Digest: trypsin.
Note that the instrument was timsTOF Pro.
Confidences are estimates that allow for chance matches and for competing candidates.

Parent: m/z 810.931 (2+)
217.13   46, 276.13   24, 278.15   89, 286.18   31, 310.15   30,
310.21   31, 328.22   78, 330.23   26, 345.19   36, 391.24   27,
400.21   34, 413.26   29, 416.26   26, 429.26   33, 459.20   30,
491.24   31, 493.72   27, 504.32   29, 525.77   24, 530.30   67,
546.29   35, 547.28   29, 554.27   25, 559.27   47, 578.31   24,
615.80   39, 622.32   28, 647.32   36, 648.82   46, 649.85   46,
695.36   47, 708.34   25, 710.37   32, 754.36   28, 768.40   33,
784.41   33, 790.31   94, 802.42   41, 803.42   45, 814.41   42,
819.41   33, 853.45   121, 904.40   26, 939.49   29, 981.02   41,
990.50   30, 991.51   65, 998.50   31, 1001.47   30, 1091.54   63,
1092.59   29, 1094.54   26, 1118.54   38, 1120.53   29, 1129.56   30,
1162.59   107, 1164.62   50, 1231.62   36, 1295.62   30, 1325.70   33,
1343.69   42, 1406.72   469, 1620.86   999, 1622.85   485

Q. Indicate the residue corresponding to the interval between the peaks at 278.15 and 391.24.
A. The spacing comes out at 113.09. That corresponds to leucine or isoleucine (L/I), residue mass 113.08.

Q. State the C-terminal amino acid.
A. Residue: lysine (K).

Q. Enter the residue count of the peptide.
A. Residue count: 14.

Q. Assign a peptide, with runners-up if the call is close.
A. TIIMATHDYALLMK [0.99]

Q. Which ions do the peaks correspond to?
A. 1406.72 (y12) | 853.45 (y7) | 1162.59 (y10) | 278.15 (y2) | 328.22 (b3) | 530.30 (b5) | 1091.54 (y9) | 559.27 (b10 2+) | 1343.69 (b12) | 802.42 (p-NH3 2+) | 615.80 (b11 2+) | 647.32 (y11 2+) | 546.29 (y9 2+) | 768.40 (b7) | 1325.70 (b12-H2O) | 310.21 (b3-H2O) | 310.15 (internal ATH) | 990.50 (y8) | 504.32 (y4) | 391.24 (y3)